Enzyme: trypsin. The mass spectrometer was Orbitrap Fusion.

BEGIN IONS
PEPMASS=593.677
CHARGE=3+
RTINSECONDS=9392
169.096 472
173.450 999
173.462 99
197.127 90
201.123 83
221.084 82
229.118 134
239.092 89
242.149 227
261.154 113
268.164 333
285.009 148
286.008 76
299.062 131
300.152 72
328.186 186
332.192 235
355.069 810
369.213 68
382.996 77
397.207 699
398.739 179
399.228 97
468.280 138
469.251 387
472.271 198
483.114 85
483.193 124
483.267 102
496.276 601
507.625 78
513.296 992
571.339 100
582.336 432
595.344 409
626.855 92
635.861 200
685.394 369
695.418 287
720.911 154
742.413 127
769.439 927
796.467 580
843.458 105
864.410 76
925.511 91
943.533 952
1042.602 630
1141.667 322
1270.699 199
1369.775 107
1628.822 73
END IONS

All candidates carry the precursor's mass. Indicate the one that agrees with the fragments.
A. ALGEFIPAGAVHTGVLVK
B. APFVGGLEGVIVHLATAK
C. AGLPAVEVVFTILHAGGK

Option C: AGLPAVEVVFTILHAGGK.

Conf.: almost certain, 99%
Peak identities:
ion	m/z
y3	261.15
y4	332.19
y5	469.25
y6	582.34
y7	695.42
y8	796.47
y8 2+	398.74
y9	943.53
y9 2+	472.27
y10	1042.60
y11	1141.67
y11 2+	571.34
y12 2+	635.86
y13	1369.78
y13 2+	685.39
y14 2+	720.91
y15 2+	769.44
b3	242.15
y10-NH3 2+	513.30
y12-H2O 2+	626.86
PA internal	169.10
VE-CO internal	201.12
VE internal	229.12
GLP internal	268.16
VEV internal	328.19
PAVE internal	397.21
PAVEV internal	496.28
PAVEVV internal	595.34